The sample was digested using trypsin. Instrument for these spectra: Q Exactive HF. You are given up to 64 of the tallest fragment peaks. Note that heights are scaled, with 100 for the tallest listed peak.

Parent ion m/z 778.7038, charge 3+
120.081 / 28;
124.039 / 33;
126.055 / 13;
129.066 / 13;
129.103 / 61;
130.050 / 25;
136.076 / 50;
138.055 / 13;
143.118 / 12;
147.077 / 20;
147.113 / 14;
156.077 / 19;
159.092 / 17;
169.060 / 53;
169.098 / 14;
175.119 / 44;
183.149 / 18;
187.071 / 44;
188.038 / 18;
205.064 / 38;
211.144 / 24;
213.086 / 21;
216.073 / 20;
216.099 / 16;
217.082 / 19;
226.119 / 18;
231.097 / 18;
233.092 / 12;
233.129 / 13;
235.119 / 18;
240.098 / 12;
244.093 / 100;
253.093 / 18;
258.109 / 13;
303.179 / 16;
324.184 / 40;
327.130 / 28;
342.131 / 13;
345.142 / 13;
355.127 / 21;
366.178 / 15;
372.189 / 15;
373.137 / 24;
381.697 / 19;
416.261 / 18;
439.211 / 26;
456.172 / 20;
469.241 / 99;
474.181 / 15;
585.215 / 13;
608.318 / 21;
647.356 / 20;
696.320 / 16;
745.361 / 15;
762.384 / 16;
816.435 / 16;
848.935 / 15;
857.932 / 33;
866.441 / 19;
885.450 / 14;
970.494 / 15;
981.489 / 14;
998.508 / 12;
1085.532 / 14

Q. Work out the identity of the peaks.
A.
175.119 → y1+
303.179 → y2+
647.356 → y5+
324.184 → y5++
762.384 → y6+
381.697 → y6++
439.211 → y7++
866.441 → y14++
981.489 → y16++
130.050 → b1+
187.071 → b2+
244.093 → b3+
373.137 → b4+
474.181 → b5+
745.361 → y6-NH3+
696.320 → y11-NH3++
857.932 → y14-NH3++
169.060 → b2-H2O+
355.127 → b4-H2O+
456.172 → b5-H2O+
585.215 → b6-H2O+
216.099 → a3+
345.142 → a4+
183.149 → int. PL-CO
211.144 → int. PL
213.086 → int. ET-H2O
217.082 → int. DT
231.097 → int. ET
136.076 → imm Y

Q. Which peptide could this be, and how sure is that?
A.
  (+42.01)-SGGETEPLLPRYDDDTSRQR: 99%

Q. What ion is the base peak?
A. The signal at m/z 244.093 corresponds to b3+, namely the first 3 residues (SGG), charge 1+.

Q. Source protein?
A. Bactericidal permeability-increasing protein (AFUA_2G08290, Q4X1Z0, Aspergillus fumigatus), residues 2 to 21.

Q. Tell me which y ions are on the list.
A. y1, y2, y5, y6, y7, y14 and y16.

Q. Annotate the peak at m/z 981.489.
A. The signal at m/z 981.489 corresponds to y16++, namely the last 16 residues (TEPLLPRYDDDTSRQR), charge 2+.